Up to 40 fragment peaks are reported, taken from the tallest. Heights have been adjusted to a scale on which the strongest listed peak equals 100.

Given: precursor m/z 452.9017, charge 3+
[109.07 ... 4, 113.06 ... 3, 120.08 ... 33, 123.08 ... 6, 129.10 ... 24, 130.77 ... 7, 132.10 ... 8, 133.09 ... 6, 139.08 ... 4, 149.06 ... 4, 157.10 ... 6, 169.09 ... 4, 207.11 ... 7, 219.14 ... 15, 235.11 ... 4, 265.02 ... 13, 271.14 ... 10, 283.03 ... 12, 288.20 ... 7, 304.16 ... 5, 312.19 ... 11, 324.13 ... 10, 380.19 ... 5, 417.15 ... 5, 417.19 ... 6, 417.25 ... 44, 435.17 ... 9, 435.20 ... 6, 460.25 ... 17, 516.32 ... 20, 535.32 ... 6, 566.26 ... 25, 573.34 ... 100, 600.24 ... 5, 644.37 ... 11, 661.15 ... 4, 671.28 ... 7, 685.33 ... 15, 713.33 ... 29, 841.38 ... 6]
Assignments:
- 132.10: y(1)
- 288.20: y(2)
- 417.25: y(3)
- 516.32: y(4)
- 573.34: y(5)
- 644.37: y(6)
- 380.19: b(3)
- 566.26: b(5)
- 713.33: b(6)
- 841.38: b(8)
- 685.33: a(6)
- 129.10: internal GV-CO
- 157.10: internal GV
- 324.13: internal HAD
- 120.08: F immonium
Top candidate: IEHADFAGVERL
Probability: 99%
Modified residues: none
Molecular formula: C60H93N17O19
Calculated monoisotopic mass: 1355.6834 Da
Precursor error: -0.1 ppm
Explained intensity: 66%
Cleavages seen: 8 of 11
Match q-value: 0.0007
Source protein: T-complex protein 1 subunit beta (CCT2, P78371)
Protein positions: 312-323
Protein's organism: Homo sapiens
Order taken from the database: I1-H3, A4-D5

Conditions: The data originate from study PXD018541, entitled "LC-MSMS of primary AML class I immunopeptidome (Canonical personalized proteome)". Source species: Homo sapiens. Sample details: material: leukemic blasts; clinical group: acute myeloid leukemia; extract: MHC class I peptides. No enzymatic digestion preceded the measurement of these peptides. What were the spectra measured on? Q Exactive HF.